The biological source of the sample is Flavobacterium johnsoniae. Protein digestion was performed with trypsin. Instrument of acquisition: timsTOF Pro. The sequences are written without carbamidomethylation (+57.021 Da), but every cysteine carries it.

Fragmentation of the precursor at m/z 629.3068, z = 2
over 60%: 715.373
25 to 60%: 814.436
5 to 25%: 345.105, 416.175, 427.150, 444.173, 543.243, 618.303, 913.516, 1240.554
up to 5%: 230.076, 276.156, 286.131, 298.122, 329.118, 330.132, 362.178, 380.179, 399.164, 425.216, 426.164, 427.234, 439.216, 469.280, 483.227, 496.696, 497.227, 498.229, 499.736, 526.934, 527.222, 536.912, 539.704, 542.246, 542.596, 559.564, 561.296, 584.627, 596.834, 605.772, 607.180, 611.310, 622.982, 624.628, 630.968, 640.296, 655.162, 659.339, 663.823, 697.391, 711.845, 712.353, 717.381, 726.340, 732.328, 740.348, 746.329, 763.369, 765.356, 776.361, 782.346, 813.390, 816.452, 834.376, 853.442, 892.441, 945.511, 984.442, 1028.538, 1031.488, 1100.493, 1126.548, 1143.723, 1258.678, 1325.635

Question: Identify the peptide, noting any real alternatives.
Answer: NDDVVPGSGLER, very strong, 99%

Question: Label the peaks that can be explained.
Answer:
| m/z | ion |
|---|---|
| 561.296 | y5 |
| 715.373 | y7 |
| 814.436 | y8 |
| 913.516 | y9 |
| 1028.538 | y10 |
| 230.076 | b2 |
| 345.105 | b3 |
| 444.173 | b4 |
| 543.243 | b5 |
| 640.296 | b6 |
| 1126.548 | y11-17 |
| 426.164 | b4-18 |
| 427.150 | b4-17 |
| 416.175 | a4 |
| 330.132 | internal DDV |

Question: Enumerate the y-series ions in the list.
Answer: y5, y7, y8, y9 and y10.

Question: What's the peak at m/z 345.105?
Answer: That peak, m/z 345.105, is b3: the first 3 residues (NDD), charge 1+.

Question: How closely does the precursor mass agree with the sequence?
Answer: We calculate m/z 629.3071, so the error is -0.5 ppm.